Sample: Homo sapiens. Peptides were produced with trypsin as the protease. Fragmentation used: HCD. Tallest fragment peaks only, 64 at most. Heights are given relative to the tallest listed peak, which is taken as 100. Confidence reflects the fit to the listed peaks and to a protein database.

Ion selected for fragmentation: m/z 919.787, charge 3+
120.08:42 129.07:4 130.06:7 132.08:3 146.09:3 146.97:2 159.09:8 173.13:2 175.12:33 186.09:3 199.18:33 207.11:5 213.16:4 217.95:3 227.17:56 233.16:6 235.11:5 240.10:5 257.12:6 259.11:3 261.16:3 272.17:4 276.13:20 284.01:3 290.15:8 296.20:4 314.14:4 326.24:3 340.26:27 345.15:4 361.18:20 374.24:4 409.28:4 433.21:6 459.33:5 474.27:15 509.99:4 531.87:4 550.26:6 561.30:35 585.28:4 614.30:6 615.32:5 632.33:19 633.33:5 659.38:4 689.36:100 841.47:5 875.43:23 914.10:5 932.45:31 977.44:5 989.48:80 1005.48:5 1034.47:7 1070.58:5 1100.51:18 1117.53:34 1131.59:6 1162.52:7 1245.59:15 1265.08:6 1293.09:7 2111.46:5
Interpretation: [+43.0058]-LLLFGDSITQFSFQQGGWGASLADR, high
Modified residues: carbamylation on the N-terminus | Molecular formula: C125H185N33O38 | Source protein: Isoamyl acetate-hydrolyzing esterase 1 homolog (IAH1, Q2TAA2) | Position in protein: 18-42 | Protein's organism: Homo sapiens | Measured neutral mass: 2756.339 Da
Marked peaks: 175.12 -> y1, 290.15 -> y2, 361.18 -> y3, 474.27 -> y4, 561.30 -> y5, 632.33 -> y6, 689.36 -> y7, 875.43 -> y8, 932.45 -> y9, 989.48 -> y10, 1117.53 -> y11, 1245.59 -> y12, 1131.59 -> b10, 1100.51 -> y11-NH3, 550.26 -> y11-H2O²⁺, 614.30 -> y12-H2O²⁺, 129.07 -> GA internal, 186.09 -> QG internal, 199.18 -> LL-CO internal, 207.11 -> FS-CO internal, 227.17 -> LL internal, 233.16 -> LF-CO internal, 235.11 -> FS internal, 257.12 -> QQ internal, 261.16 -> LF internal, 276.13 -> QF internal, 314.14 -> QQG internal, 374.24 -> LLF internal, 433.21 -> LFGD internal, 120.08 -> F immonium, 159.09 -> W immonium